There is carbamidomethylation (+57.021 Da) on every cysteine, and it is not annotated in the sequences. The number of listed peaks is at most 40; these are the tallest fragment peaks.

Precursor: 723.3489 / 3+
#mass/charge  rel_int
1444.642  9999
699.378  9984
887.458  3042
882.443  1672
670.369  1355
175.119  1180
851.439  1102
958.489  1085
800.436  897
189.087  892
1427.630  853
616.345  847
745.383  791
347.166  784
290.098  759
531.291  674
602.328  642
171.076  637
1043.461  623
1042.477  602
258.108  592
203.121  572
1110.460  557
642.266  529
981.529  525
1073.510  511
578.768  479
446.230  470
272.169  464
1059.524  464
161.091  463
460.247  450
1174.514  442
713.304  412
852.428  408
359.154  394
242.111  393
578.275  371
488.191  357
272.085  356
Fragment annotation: 161.091 is a2, 171.076 is b2-H2O, 175.119 is y1, 189.087 is b2, 258.108 is b3-H2O, 272.169 is y2, 359.154 is b4-H2O, 460.247 is y4, 488.191 is b5-H2O, 531.291 is y5, 602.328 is y6, 699.378 is y7, 800.436 is y8, 887.458 is y9, 958.489 is y10, 1059.524 is y11
Putative IDs:
1) STSTETAASATTTASTPAASTPR (0.99)
Mods: none
Elemental formula: C86H146N26O39
Monoisotopic mass: 2167.0240 Da
Precursor mass error: +0.4 ppm
Explained intensity: 47%
Backbone bonds with an ion: 11 of 22
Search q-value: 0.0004
Precursor neutral mass: 2167.025 Da
Order not shown by the fragments: S1-T2, S3-T12, S20-T21

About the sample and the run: The sample derives from Nematostella vectensis. The digest was prepared with trypsin. Note that the instrument was Q Exactive. These are deconvoluted peaks, so an ion of higher charge, the precursor included, can appear at its 1+ m/z.